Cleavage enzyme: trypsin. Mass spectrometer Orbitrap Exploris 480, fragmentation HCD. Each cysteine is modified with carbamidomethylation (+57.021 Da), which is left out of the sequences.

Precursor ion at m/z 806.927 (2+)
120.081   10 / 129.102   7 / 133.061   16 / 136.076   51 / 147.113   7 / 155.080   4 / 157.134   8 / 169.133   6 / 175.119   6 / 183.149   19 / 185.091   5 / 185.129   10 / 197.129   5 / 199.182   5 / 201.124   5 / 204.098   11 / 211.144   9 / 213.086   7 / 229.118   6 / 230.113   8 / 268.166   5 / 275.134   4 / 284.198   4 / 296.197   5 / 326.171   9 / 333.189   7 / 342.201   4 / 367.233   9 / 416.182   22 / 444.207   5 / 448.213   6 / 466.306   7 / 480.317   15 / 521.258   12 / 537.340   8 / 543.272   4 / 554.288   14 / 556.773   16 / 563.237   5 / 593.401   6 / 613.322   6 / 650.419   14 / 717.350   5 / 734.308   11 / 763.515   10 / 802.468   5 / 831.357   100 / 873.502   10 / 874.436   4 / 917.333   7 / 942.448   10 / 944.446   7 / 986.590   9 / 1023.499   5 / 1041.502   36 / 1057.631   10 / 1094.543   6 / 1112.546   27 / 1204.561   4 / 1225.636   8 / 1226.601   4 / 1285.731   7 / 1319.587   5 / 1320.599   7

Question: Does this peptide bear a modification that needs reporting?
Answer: No modifications to list.

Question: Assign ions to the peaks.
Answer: 133.061: y1, 204.098: y2, 275.134: y3, 185.091: b2, 942.448: b9, 1041.502: b10, 1112.546: b11, 1225.636: b12, 1023.499: b10-H2O, 1094.543: b11-H2O

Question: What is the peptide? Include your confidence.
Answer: SPAETVVEEVAILAAN
Match probability: 0.98

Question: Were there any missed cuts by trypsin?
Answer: It has none.